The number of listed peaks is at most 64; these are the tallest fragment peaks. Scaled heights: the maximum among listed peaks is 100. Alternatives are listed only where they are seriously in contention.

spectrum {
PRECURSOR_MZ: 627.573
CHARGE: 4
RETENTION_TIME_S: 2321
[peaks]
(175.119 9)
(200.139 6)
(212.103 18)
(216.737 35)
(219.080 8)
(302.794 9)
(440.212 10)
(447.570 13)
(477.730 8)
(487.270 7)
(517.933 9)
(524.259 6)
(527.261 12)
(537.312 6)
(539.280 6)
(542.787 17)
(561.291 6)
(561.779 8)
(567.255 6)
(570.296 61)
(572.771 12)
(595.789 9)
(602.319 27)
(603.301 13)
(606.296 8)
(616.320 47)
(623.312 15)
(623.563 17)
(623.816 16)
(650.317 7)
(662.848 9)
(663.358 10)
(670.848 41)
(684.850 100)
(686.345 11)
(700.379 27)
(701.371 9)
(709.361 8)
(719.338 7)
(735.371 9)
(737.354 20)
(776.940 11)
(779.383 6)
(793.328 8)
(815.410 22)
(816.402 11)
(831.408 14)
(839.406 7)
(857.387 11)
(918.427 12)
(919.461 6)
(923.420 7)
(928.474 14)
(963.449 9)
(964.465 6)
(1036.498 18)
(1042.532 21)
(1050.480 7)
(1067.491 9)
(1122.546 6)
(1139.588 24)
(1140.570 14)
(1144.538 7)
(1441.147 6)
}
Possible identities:
1. RNPRPATYQFHPNLDYYKAR 99%
PTMs: none
Calculated monoisotopic mass: 2506.2618 Da
Matched intensity: 50%
Backbone bonds with an ion: 10 of 19
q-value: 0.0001
Source protein: TBC1 domain family member 5 (Tbc1d5, Q80XQ2)
Protein positions: 416-435
Protein's organism: Mus musculus
Neutral mass: 2506.263 Da
Identified fragments:
175.12,y1
537.31,y4
700.38,y5
815.41,y6
1042.53,y8
1139.59,y9
570.30,y9^2
517.93,y12^3
542.79,b9^2
616.32,b10^2
684.85,b11^2
527.26,b13^3
603.30,b15^3
1122.55,y9-NH3
561.29,y9-H2O^2
561.78,y9-NH3^2
623.31,prec-NH3^4
200.14,KA internal
212.10,NP internal
440.21,PNLD internal
623.56,prec-NH3^4 M+1
623.82,prec-NH3^4 M+2
Probably co-isolated: RTGFSTSPESPYTHWK (3+, m/z 627.64): b7 737.35, b9 963.45, b10 1050.48, y9 1144.54

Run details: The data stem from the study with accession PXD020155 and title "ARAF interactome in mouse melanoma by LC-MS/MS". Source organism: Mus musculus. The study asks which proteins bind ARAF in NRAS-mutated mouse melanoma cells. Endogenous ARAF was immunoprecipitated from ARAF-only cells (BRAF and CRAF double knockout, 5 replicates) and from control cells with shRNA knockdown of ARAF (4 replicates). The immune complexes were compared by label-free quantitative LC-MS/MS. The sample: strain: NRAS-mutated mouse melanoma cells; material: cultured melanoma cells; medium: HAM F-12 with 10% fetal bovine serum; extract: anti-ARAF immunoprecipitation, on-bead tryptic digest. Protein digestion was performed with trypsin. The instrument in this experiment was Q Exactive HF-X; ions were fragmented by HCD.